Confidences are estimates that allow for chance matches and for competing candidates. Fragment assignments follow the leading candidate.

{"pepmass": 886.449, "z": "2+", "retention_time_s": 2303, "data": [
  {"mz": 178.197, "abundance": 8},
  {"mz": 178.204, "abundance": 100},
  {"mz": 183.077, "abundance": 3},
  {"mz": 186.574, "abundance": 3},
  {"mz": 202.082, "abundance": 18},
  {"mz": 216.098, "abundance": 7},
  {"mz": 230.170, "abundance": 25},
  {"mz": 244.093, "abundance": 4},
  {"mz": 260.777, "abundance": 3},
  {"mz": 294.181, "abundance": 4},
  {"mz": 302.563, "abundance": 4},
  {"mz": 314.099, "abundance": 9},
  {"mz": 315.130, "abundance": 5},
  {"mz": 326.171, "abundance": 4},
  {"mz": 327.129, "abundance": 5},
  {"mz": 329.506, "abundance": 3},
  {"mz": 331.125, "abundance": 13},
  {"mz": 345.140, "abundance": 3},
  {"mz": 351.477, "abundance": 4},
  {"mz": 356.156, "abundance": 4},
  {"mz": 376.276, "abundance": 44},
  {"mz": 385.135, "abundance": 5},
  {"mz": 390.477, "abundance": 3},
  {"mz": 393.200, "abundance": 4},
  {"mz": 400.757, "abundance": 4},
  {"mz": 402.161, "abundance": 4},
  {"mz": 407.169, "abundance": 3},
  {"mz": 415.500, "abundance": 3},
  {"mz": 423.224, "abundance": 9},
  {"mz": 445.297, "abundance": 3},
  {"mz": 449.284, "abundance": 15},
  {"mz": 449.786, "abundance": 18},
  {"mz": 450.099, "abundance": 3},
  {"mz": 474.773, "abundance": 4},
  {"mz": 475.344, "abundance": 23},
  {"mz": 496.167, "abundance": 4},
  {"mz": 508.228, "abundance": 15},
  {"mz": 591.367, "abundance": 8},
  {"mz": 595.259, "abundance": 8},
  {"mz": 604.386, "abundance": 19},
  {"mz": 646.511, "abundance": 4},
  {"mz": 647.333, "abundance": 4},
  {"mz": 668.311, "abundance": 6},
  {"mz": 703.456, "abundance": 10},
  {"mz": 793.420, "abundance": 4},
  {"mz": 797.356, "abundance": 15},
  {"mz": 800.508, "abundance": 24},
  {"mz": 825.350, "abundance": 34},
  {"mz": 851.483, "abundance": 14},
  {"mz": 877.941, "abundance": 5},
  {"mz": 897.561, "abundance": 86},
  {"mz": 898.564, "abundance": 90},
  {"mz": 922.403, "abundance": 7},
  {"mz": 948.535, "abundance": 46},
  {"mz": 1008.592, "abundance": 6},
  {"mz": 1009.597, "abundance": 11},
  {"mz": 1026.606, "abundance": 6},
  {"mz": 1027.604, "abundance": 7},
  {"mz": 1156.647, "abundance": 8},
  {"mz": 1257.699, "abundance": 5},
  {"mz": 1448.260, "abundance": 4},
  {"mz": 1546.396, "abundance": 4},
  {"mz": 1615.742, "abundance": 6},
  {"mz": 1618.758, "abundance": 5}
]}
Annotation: y1 +K[TMT6plex] at 376.276, y2 +V at 475.344, y3 +E at 604.386, y4 +V at 703.456, y5 +P at 800.508, y6 +P at 897.561, y7 +E at 1026.606, b2 +SN at 202.082, b3 +E at 331.125, b4 +A at 402.161, y7-H2O at 1008.592, b3-NH3 at 314.099, b4-NH3 at 385.135, precursor-NH3^2+ at 877.941, int(PPV) at 294.181, int(NEA) at 315.130, int(PVE) at 326.171, int(NTE-H2O) at 327.129, int(NTE) at 345.140, int(EPPV) at 423.224, tag ion at 230.170, y6 13C at 898.564, y7 13C at 1027.604
Putative peptide: SNEANTEEPPVEVK[TMT6plex] (very high, 99%)
Modifications: a TMT 6/10/11-plex tag on K14 | Elemental formula: C72[13C]4H123N18[15N]O29 | Source protein: Triacylglycerol hydrolase DDHD2 (Ddhd2, Q80Y98) | Organism: Mus musculus | Order not fixed by the main ion series: S1-N2, N5-E7

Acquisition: Sample from Mus musculus. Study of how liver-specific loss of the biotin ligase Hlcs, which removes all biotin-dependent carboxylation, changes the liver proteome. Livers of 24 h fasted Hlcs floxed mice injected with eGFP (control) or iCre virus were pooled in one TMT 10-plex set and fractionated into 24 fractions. Conditions of this sample: run type: fraction series; material: liver; genotype: Hlcs floxed; time: 24 h fasted; tmt mix: eGFP-injected control and iCre-injected Hlcs liver knockout; fraction: 20. The peptides result from digestion with trypsin. Spectra were recorded on Orbitrap Fusion Lumos using HCD fragmentation.